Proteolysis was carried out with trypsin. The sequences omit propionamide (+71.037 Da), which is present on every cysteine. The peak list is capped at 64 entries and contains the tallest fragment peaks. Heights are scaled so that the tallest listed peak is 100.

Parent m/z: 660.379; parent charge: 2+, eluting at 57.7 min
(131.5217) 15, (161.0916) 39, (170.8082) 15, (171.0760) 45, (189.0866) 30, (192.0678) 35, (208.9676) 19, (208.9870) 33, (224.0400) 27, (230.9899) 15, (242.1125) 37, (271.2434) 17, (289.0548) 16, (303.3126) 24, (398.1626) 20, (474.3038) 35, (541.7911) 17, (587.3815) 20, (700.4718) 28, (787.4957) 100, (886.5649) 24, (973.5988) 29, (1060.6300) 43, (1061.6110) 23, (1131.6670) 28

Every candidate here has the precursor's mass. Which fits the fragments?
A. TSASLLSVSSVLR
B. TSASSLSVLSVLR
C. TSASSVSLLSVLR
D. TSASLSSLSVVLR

C; TSASSVSLLSVLR. Counting the matched b and y ions gives 5 for A, 7 for B, 9 for C and 4 for D.

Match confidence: 99%
Labelled peaks: 161.0916 [a2]; 171.0760 [b2-H2O]; 189.0866 [b2]; 242.1125 [b3-H2O]; 474.3038 [y4]; 587.3815 [y5]; 700.4718 [y6]; 787.4957 [y7]; 886.5649 [y8]; 973.5988 [y9]; 1060.6300 [y10]; 1131.6670 [y11]